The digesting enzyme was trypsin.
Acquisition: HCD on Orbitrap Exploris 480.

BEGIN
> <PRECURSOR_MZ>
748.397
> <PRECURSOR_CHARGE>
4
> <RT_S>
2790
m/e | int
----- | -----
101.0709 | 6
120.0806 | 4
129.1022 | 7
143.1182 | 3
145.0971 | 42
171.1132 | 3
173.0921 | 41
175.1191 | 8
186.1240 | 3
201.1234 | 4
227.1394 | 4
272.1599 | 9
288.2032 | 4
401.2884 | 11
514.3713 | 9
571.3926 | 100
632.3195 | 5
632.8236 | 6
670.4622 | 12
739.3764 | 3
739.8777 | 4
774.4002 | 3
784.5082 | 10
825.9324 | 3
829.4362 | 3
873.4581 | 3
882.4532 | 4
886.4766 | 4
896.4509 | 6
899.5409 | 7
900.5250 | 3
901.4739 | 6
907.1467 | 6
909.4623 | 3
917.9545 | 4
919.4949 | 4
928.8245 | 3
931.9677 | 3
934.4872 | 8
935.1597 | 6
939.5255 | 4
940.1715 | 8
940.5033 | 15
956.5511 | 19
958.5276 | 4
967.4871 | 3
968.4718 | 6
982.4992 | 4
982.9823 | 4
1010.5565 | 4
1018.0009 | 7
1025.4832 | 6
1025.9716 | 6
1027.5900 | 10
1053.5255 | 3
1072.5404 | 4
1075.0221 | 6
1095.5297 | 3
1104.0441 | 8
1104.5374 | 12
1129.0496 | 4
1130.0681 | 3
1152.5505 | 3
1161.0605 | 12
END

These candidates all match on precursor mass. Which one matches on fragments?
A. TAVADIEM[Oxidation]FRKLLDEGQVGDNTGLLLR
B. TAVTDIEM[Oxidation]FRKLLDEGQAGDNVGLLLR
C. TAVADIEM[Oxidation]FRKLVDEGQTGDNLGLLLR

Option: B; peptide: TAVTDIEM[Oxidation]FRKLLDEGQAGDNVGLLLR. Counting the matched b and y ions gives 11 for A, 19 for B and 10 for C.

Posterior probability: 99%
Peak identities: [(101.07, "imm. Q"), (120.08, "imm. F"), (143.12, "AV-28 internal"), (145.10, "a2"), (171.11, "AV internal"), (173.09, "b2"), (175.12, "y1"), (201.12, "VT internal"), (272.16, "b3"), (288.20, "y2"), (401.29, "y3"), (514.37, "y4"), (571.39, "y5"), (670.46, "y6"), (784.51, "y7"), (873.46, "y23^3"), (899.54, "y8"), (907.15, "y24^3"), (909.46, "b16-18^2"), (939.53, "y9-17"), (940.17, "y25^3"), (940.50, "y25^3+i"), (956.55, "y9"), (982.50, "b17^2"), (1010.56, "y10-17"), (1018.00, "b18^2"), (1027.59, "y10"), (1095.53, "b20-17^2"), (1104.04, "b20^2"), (1104.54, "b20^2+i"), (1152.55, "b21-17^2"), (1161.06, "b21^2")]